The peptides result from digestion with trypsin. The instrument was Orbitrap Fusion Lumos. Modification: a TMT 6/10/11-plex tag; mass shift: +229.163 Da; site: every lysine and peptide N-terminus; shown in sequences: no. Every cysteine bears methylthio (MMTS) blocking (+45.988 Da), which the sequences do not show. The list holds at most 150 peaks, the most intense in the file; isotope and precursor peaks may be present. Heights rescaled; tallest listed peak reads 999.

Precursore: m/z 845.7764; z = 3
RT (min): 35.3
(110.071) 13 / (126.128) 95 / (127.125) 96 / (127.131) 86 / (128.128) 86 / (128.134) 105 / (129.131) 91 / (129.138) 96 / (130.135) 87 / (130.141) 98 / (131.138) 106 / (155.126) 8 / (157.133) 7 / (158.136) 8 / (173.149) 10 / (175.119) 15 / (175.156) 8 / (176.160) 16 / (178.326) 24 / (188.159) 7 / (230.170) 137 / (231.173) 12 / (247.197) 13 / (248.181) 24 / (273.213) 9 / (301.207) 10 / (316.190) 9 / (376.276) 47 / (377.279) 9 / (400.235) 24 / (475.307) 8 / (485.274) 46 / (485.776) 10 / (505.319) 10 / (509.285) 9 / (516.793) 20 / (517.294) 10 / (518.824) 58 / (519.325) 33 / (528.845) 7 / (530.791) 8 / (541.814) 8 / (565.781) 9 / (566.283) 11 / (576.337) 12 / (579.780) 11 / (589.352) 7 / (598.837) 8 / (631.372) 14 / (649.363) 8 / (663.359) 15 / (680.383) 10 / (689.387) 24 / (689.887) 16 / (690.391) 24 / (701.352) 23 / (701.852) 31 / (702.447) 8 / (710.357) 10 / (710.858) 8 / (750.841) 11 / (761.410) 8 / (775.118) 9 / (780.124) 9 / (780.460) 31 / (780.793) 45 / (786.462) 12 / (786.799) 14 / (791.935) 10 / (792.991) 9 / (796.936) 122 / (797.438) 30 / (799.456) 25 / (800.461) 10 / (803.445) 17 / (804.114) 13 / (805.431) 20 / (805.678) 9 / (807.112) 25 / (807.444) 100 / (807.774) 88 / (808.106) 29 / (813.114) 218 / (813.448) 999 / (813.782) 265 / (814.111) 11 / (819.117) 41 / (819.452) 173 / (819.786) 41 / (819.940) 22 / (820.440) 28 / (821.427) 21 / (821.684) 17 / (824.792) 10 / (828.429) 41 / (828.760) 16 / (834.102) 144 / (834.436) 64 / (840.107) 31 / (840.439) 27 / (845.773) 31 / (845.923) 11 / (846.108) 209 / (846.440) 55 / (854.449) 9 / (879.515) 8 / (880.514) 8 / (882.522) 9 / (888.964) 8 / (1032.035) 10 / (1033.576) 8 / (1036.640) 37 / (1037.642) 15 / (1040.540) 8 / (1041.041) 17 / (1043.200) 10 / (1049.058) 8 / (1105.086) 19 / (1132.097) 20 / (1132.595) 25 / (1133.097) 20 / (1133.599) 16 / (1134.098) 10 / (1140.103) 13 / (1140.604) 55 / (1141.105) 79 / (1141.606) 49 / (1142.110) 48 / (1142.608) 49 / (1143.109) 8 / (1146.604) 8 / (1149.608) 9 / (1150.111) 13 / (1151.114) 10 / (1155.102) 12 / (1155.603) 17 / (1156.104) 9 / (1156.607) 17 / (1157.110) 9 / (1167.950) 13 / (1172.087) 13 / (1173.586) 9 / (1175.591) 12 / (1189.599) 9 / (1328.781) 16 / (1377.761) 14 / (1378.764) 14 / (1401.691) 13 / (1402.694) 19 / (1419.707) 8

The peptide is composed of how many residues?
17 residues in total.

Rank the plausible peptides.
* ASSRVS(ph)GGFPEDSSKEK: 90%

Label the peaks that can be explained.
126.128 [tag reporter], 127.125 [tag reporter], 127.131 [tag reporter], 128.128 [tag reporter], 128.134 [tag reporter], 129.131 [tag reporter], 129.138 [tag reporter], 130.135 [tag reporter], 130.141 [tag reporter], 131.138 [tag reporter], 230.170 [whole tag], 231.173 [whole tag 13C], 273.213 [a1], 301.207 [b1], 316.190 [b4++], 376.276 [y1], 377.279 [y1 13C], 400.235 [b6-H3PO4++], 475.307 [y4++], 505.319 [y2], 518.824 [y5++], 519.325 [y5++ 13C], 530.791 [b9-H3PO4++], 576.337 [y6++], 579.780 [b9++], 631.372 [b4], 680.383 [y8-H2O++], 689.387 [y8++], 689.887 [y8++ 13C], 690.391 [y8++ 13C2], 701.352 [b12-H3PO4++], 701.852 [b12-H3PO4++ 13C], 799.456 [b6-H3PO4], 800.461 [b6-H3PO4 13C], 813.114 [p-H3PO4+++], 819.940 [y11++], 820.440 [y11++ 13C], 845.773 [p+++], 854.449 [y12-H3PO4++], 1036.640 [y5], 1037.642 [y5 13C], 1377.761 [y8], 1378.764 [y8 13C], 1401.691 [b12-H3PO4], 1402.694 [b12-H3PO4 13C]